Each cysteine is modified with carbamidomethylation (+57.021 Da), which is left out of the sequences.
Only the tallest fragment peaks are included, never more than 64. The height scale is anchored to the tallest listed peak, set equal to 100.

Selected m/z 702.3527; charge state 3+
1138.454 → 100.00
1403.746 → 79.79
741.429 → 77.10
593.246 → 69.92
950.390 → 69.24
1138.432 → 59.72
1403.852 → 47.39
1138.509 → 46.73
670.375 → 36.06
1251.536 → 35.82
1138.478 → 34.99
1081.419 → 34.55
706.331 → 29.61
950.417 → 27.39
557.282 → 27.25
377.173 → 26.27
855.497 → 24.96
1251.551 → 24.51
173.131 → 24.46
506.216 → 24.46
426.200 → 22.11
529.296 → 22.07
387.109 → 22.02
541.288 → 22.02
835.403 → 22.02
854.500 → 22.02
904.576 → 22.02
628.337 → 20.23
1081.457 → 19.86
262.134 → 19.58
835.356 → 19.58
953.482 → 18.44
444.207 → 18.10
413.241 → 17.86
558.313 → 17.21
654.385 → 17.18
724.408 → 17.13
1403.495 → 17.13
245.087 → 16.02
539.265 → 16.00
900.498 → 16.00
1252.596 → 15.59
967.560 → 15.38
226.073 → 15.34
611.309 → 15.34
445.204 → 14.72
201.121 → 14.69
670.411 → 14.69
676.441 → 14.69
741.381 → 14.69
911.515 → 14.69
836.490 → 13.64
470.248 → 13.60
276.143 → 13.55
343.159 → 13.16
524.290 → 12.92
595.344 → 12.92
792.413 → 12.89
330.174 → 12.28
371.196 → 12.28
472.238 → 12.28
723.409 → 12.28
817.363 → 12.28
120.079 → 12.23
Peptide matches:
* SLQDIIAILGMDELSEDDK (prob. 99%)
Mods: none | Error: +5.6 ppm | Explained intensity: 40% | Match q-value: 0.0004 | Precursor neutral mass: 2104.036 Da | Stretches of unproven order: S1-L2, Q3-D4, A7-I8, D17-K19
Identified fragments:
173.131  a2
201.121  b2
377.173  y3
413.241  internal DIIA
426.200  b4-H2O
444.207  b4
506.216  y4
529.296  a5
557.282  b5
593.246  y5
670.375  b6
706.331  y6
723.409  b7-H2O
817.363  y7-H2O
835.356  y7
836.490  b8-H2O
854.500  b8
950.390  y8
1081.419  y9
1138.454  y10
1251.536  y11

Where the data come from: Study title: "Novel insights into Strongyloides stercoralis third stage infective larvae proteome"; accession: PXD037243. Taxonomy: Strongyloides stercoralis. Digest: trypsin. The mass spectrometer was TripleTOF 5600.